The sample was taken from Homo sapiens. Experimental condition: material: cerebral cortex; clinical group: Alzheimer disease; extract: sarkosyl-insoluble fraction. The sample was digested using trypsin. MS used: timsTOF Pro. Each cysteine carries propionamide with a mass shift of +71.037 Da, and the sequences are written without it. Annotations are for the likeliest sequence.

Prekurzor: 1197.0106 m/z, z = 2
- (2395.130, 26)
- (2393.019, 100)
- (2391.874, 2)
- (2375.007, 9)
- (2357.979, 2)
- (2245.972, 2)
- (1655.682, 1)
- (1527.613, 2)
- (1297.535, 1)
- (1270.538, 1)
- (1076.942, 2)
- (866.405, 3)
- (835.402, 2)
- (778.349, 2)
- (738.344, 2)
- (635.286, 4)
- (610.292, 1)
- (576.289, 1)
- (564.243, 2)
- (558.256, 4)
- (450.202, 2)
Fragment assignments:
2393.019  prec
558.256  b5-17
635.286  y6
866.405  b8
564.243  y5
778.349  b7-17
835.402  y8
450.202  y4
738.344  b6
1527.613  y13
1655.682  y15
1270.538  b11
1297.535  y11
Likeliest peptide: QIGEFYGATECNCSIANMDGK
Match confidence: probable
Mods: only the fixed ones
Chemical formula: C99H153N27O36S3
Error: -2.8 ppm
Explained intensity: 74%
Protein match: Long-chain fatty acid transport protein 1 (SLC27A1, Q6PCB7)
Protein's organism: Homo sapiens
Observed mass: 2392.007 Da
Residues the ladder does not order: Q1-Y6, G7-A8, T9-E10, N12-C13, S14-I15, M18-K21